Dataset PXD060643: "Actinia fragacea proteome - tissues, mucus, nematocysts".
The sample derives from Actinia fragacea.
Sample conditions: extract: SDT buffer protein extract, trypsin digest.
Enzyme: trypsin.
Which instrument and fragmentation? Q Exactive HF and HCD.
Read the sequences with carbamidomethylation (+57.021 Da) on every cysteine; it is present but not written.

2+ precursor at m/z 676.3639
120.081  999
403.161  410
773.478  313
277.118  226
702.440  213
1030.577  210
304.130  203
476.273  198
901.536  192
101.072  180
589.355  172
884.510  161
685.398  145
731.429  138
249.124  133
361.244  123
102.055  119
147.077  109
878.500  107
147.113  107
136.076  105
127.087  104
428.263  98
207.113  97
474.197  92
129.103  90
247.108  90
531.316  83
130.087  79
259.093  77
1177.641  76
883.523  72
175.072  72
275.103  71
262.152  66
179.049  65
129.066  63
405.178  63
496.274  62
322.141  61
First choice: SSFEQALLDTIK
Match probability: 0.99
Close rivals: none close
PTMs: none; Formula: C60H98N14O21; Error: +7.5 ppm; Cleavages seen: 9 of 11; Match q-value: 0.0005; Source protein: Sushi, von Willebrand factor type A, EGF and pentraxin domain-containing protein 1-like (LOC116305052, A0A6P8IXJ0); Position in protein: 2871-2882; Precursor neutral mass: 1350.713 Da; Order taken from the database: T10-I11
Ions assigned: 101.072 is immonium Q, 102.055 is immonium E, 120.081 is immonium F, 129.103 is y(1)-H2O, 130.087 is y(1)-NH3, 147.077 is a(2), 147.113 is y(1), 175.072 is b(2), 249.124 is int FE-CO, 277.118 is int FE, 304.130 is b(3)-H2O, 322.141 is b(3), 361.244 is y(3), 405.178 is int FEQ, 476.273 is y(4), 589.355 is y(5), 702.440 is y(6), 773.478 is y(7), 883.523 is y(8)-H2O, 884.510 is y(8)-NH3, 901.536 is y(8), 1030.577 is y(9), 1177.641 is y(10)